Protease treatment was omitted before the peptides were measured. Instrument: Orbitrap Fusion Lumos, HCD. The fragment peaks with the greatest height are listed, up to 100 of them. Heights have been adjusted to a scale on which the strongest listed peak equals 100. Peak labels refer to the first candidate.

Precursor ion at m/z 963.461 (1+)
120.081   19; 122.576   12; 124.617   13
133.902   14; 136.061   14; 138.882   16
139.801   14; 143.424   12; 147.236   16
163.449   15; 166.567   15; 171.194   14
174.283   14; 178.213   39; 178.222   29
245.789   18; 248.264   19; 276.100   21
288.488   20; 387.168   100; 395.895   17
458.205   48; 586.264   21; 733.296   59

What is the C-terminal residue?
That is valine (V).

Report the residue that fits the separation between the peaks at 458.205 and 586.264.
The observed gap, 128.059, agrees with the residue mass of glutamine (Q), 128.059.

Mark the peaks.
b3 +[-17.0265]-QQF 387.168 | b4 +A 458.205 | b5 +Q 586.264 | b6 +M[+15.9949] 733.296 | int QM[+15.9949] 276.100 | Imm-F 120.081

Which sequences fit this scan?
[-17.0265]-QQFAQM[+15.9949]LV [almost certain]

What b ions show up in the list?
b3, b4, b5 and b6.

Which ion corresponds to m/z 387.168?
m/z 387.168 is assigned as b3, that is, the first 3 residues (QQF), charge 1+.

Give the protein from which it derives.
Clathrin heavy chain 1 (CLTC, Q00610), residues 530 to 537.